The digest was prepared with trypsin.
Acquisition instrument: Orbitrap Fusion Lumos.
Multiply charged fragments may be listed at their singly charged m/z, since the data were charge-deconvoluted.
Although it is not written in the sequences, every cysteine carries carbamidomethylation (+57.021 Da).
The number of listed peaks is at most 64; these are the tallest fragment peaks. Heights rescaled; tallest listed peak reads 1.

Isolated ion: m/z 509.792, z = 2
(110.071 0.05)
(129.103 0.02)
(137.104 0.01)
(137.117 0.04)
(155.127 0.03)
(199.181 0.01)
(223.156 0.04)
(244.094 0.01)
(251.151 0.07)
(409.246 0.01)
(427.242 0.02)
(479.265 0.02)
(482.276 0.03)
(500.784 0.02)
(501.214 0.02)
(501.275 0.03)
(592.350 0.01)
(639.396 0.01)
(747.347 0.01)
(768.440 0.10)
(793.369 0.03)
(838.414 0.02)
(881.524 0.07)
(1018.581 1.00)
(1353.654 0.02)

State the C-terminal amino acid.
Lysine, i.e. K.

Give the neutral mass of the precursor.
Neutral mass = 2 × (m/z − 1.00728) = 1017.569 Da.

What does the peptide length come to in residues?
9 residues.

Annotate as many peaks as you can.
y1 +K[Label:13C(6)15N(2)] 155.127, y4 +SGQ 427.242, y6 +VI 639.396, y7 +E 768.440, y8 +L 881.524, b2 +HL 251.151, b4 +EV 479.265, b5 +I 592.350, y1-18 137.117, a2 223.156, parent 1018.581, imm H 110.071

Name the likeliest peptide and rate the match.
1. HLEVISGQK[Label:13C(6)15N(2)]	0.99

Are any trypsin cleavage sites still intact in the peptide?
Missed sites: 0.

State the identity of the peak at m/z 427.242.
The signal at m/z 427.242 corresponds to y4, namely the last 4 residues (SGQK), charge 1+.

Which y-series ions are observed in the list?
y1, y4, y6, y7 and y8.

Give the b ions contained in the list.
b2, b4 and b5.